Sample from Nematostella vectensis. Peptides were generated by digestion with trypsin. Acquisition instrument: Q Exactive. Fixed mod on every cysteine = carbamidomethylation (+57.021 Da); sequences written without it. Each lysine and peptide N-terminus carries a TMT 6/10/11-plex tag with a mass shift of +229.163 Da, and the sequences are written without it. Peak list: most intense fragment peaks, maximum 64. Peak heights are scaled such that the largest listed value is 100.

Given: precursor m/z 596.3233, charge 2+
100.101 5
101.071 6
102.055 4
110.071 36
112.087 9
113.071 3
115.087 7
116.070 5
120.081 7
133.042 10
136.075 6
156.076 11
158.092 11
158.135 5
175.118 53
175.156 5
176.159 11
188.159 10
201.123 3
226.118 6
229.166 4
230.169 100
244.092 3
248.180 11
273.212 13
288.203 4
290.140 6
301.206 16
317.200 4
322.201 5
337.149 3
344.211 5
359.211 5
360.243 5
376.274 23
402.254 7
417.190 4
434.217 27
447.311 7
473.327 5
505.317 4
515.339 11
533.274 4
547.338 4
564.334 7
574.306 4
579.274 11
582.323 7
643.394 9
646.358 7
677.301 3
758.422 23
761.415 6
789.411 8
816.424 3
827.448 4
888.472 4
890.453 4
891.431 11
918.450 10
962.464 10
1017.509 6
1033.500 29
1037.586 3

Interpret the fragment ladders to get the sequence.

The precursor at m/z 596.3233, charge 2+, has a neutral mass of 1190.632 Da.

y series, reading in from the C-terminus, initial value water plus a proton (19.018):
y1 175.118: +156.100 = R
y3 434.217: +259.099 = a mass that would fit C(+57.02) + V, or M + Q
y5 677.301: +243.084 = a mass that would fit D + Q, or E + N, or G + W
y7 891.431: +214.130 = a mass that would fit L/I + T
Step from the last y ion to MH+: 300.21 = A with the terminal +229.16

b series, read from the N-terminus, beginning at a proton (1.007):
b1 301.206: +300.199 = A with the terminal +229.16
b2 402.254: +101.048 = T
b3 515.339: +113.085 = L/I
b4 643.394: +128.055 = Q
b5 758.422: +115.028 = D
b6 918.450: +160.028 = C(+57.02)
Last b -> MH+ - H2O (whole peptide): 255.18 = a mass that would fit R + V

Given the precursor mass, the b ion at 918.450 and the y ion at 175.118 break bonds that are 99.08 apart: V

The matching peptide is ATLQDCVR; 1190.628 Da is its calculated mass. Caveat: nothing in these steps tells L from I.

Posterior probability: 0.99
Peak identities: imm Q 101.071 | imm R-NH3 112.087 | imm C(cam) 133.042 | y1-NH3 158.092 | y1 175.118 | intact tag 230.169 | a1 273.212 | b1 301.206 | b2 402.254 | y3-NH3 417.190 | y3 434.217 | b3 515.339 | b4 643.394 | y5 677.301 | b5 758.422 | a6 890.453 | y7 891.431 | b6 918.450